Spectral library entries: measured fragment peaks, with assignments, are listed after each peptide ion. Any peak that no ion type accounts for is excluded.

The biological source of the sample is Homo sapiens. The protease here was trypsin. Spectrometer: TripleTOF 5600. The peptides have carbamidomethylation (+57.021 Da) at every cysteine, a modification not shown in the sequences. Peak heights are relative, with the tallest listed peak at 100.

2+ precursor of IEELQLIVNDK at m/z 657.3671
86.095;59 "immonium L/I"
215.138;75 "a2"
225.121;10 "b2-H2O"
242.150;28 "internal LQ"
243.133;100 "b2"
262.138;22 "y2"
359.155;18 "y3-NH3"
371.194;16 "internal ELQ"
372.175;58 "b3"
376.185;50 "y3"
475.252;53 "y4"
485.264;13 "b4"
588.343;43 "y5"
613.329;12 "b5"
701.421;53 "y6"
726.406;12 "b6"
812.438;14 "y7-NH3"
829.481;45 "y7"
942.567;36 "y8"
1053.585;12 "y9-H2O"
1071.616;61 "y9"
1200.646;23 "y10"
Assignment confidence: almost certain

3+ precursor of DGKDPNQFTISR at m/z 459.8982
86.097;19 "immonium L/I"
120.081;15 "immonium F"
175.118;17 "y1"
245.124;16 "y2-NH3"
262.150;26 "y2"
301.152;12 "b3"
375.232;39 "y3"
378.169;16 "b7^2"
398.169;11 "b4-H2O"
416.178;30 "b4"
476.286;100 "y4"
627.278;12 "b6"
738.317;10 "b7-NH3"
751.414;9 "y6"
755.341;9 "b7"
Assignment confidence: almost certain

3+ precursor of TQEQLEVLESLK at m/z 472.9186
101.070;16 "immonium Q"
147.110;19 "y1"
230.111;30 "b2"
359.157;22 "b3"
458.262;39 "y4-H2O"
487.217;62 "b4"
589.353;59 "y5"
600.305;24 "b5"
688.426;100 "y6"
799.455;23 "y7-H2O"
Assignment confidence: almost certain

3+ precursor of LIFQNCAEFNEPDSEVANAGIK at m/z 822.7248
120.079;96 "immonium F"
199.178;24 "a2"
227.176;28 "b2"
262.121;24 "internal FN"
317.216;32 "y3"
388.261;18 "y4"
475.161;18 "internal NCAE"
485.274;23 "b4-NH3"
502.302;45 "b4"
550.779;50 "y11^2"
573.339;72 "y6"
616.340;21 "b5"
672.392;26 "y7"
776.377;22 "b6"
801.433;30 "y8"
888.475;54 "y9"
959.425;21 "b8-NH3"
976.468;34 "b8"
985.504;20 "y10-H2O"
1003.521;27 "y10"
1100.565;100 "y11"
1123.519;20 "b9"
1229.605;22 "y12"
1366.624;24 "b11"
Assignment confidence: almost certain

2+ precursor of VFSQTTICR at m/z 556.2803
120.082;23 "immonium F"
175.119;5 "y1"
207.111;2 "internal FS-CO"
219.151;38 "a2"
235.109;3 "internal FS"
247.144;19 "b2"
274.120;3 "internal IC"
317.146;4 "internal SQT"
318.129;3 "y2-NH3"
334.177;5 "b3"
335.148;10 "y2"
424.212;6 "y7-H2O^2"
431.215;3 "y3-NH3"
448.238;11 "y3"
462.236;3 "b4"
497.749;3 "y8-H2O^2"
547.267;7 "parent-H2O^2"
549.276;12 "y4"
563.272;3 "b5"
650.323;31 "y5"
760.393;3 "b7-NH3"
761.372;8 "y6-NH3"
778.399;15 "y6"
847.416;11 "y7-H2O"
848.388;9 "y7-NH3"
865.418;100 "y7"
Assignment confidence: almost certain